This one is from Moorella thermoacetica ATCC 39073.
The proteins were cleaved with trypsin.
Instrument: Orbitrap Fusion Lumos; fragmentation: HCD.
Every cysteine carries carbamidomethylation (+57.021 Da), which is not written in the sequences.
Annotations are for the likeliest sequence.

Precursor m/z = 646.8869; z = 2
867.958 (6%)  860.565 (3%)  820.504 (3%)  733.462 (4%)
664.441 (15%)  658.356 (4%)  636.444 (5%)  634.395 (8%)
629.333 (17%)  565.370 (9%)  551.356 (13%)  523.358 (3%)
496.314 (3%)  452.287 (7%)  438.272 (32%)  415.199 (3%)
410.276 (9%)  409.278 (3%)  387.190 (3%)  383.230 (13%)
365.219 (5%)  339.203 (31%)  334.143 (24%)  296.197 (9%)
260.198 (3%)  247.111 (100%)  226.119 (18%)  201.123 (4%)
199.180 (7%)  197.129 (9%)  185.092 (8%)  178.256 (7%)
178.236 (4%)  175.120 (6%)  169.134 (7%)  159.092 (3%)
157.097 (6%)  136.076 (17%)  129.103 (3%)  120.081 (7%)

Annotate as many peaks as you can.
y2	247.111
y3	334.143
y6	629.333
b4	452.287
b5	565.370
b6	664.441
b8	860.565
y4-H2O	415.199
a2	199.180
a6	636.444
internal-SP-CO	157.097
internal-VP-CO	169.134
internal-SP	185.092
internal-VP	197.129
internal-PQ	226.119
internal-VPV	296.197
internal-LPQ	339.203
internal-PVVS	383.230
internal-LVPV	409.278
internal-PQLV	438.272
internal-PQLVPV	634.395

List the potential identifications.
LLPQLVPVVSPM [secure]

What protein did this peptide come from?
Sigma54 specific transcriptional regulator, Fis family (Moth_1713, Q2RHS4), residues 152 to 163 (not unique: other genes encoding it, 2).